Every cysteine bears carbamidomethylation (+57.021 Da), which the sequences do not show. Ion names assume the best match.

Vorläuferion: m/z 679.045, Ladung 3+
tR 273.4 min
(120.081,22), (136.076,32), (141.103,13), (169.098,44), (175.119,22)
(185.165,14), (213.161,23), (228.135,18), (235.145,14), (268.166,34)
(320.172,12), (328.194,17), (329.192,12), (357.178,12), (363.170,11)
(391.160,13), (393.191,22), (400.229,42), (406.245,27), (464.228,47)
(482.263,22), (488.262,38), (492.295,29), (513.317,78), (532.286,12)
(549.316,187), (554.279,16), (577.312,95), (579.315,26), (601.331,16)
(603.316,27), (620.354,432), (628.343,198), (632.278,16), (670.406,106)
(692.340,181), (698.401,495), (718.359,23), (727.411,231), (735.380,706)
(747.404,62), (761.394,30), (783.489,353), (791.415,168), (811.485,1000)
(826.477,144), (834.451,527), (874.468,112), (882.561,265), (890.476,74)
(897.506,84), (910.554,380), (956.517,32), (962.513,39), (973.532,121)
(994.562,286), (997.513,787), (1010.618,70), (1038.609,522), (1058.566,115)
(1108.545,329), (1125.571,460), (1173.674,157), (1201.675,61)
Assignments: imm F at 120.081, imm Y at 136.076, int PA-CO at 141.103, int PA at 169.098, y1+ at 175.119, int VQ at 228.135, b2+ at 320.172, int DAGF at 391.160, b7++ at 406.245, b4+ at 488.262, y4+ at 492.295, y5-NH3+ at 532.286, y5+ at 549.316, y10-H2O++ at 554.279, y6+ at 620.354, a6+ at 670.406, b6+ at 698.401, y7-NH3+ at 718.359, y7+ at 735.380, a7+ at 783.489, b7+ at 811.485, y8+ at 834.451, a8+ at 882.561, b8+ at 910.554, y9+ at 997.513, a9+ at 1010.618, b9+ at 1038.609, y10-NH3+ at 1108.545, y10+ at 1125.571, a10+ at 1173.674, b10+ at 1201.675
Top candidate: YRPAPLLVQYVDAGFLGR - almost certain
Mods: none; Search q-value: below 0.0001; Protein match: 3-hydroxyacyl-CoA dehydrogenase, NAD binding domain-containing protein (BN1205_023680, B6KJQ6); Protein positions: 479-496; Order taken from the database: Y1-R2, P3-A4, P5-L6, F15-G17
Probably mixed in: VLLQDFTGVPAVVDLAAM[Oxidation]R, charge 3, m/z 677.71; its peaks: b2+ at 213.161, y3+ at 393.191, y4+ at 464.228, y5+ at 577.312, y6+ at 692.340, y7+ at 791.415, b8+ at 874.468, y8+ at 890.476, b9+ at 973.532, y10+ at 1058.566

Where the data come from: The study covers Homo sapiens and Toxoplasma gondii RH. Conditions of this sample: strain: RH AP2XII-1 mAID / AP2XI-2 mAID; material: infected human foreskin fibroblast cells; genotype: AP2XII-1 and AP2XI-2 conditional double knockdown (auxin-inducible degron); treatment: indole-3-acetic acid (AP2 depletion); time: 48 h; medium: DMEM with 10% fetal bovine serum. Protein digestion was performed with trypsin. The peptides were measured on Q Exactive HF.